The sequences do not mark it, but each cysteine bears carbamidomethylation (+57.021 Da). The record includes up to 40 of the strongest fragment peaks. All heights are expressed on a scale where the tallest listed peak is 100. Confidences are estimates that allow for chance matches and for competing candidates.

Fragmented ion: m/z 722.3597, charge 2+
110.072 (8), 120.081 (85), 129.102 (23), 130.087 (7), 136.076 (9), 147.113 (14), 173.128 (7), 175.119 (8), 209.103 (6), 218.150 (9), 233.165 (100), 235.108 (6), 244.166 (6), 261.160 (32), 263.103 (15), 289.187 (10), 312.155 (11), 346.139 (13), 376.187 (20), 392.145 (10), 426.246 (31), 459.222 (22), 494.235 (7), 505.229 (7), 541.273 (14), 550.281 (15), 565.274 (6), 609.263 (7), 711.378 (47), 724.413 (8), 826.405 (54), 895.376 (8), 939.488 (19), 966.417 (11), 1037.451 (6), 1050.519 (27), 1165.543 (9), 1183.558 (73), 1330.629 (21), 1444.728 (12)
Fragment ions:
147.113,y1+ +K
218.150,y2+ +A
289.187,y3+ +A
426.246,y4+ +H
541.273,y5+ +D
711.378,y7+ +GL
826.405,y8+ +D
939.488,y9+ +L
1183.558,y11+ +DT(fo)
1330.629,y12+ +F
261.160,b2+ +LF
376.187,b3+ +D
505.229,b4+ +T(fo)
129.102,y1-H2O+
130.087,y1-NH3+
1050.519,y10-H2O+
1165.543,y11-H2O+
233.165,a2+
209.103,int(HA)
235.108,int(FD-CO)
263.103,int(FD)
392.145,int(FDT(fo))
110.072,Imm-H
120.081,Imm-F
Match: LFDT(fo)LDGLDHAAK (prob. 90%)
PTMs: formylation on T4
Chemical formula: C64H98N16O22
Mass error: +0.5 ppm
Intensity explained: 81%
Protein: Oxygen-evolving enhancer protein 3, chloroplastic (BRADI_1g25430v3, A0A2K2DL07)
Position in protein: 232-244
Taxon: Brachypodium distachyon
Precursor neutral mass: 1442.705 Da

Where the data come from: Origin (species): Brachypodium distachyon. Conditions of this sample: material: leaf; health: healthy; extract: co-immunoprecipitation eluate, in-gel trypsin digest. The sample was digested using trypsin. The measurements were made on Q Exactive HF. These are deconvoluted peaks, so an ion of higher charge, the precursor included, can appear at its 1+ m/z.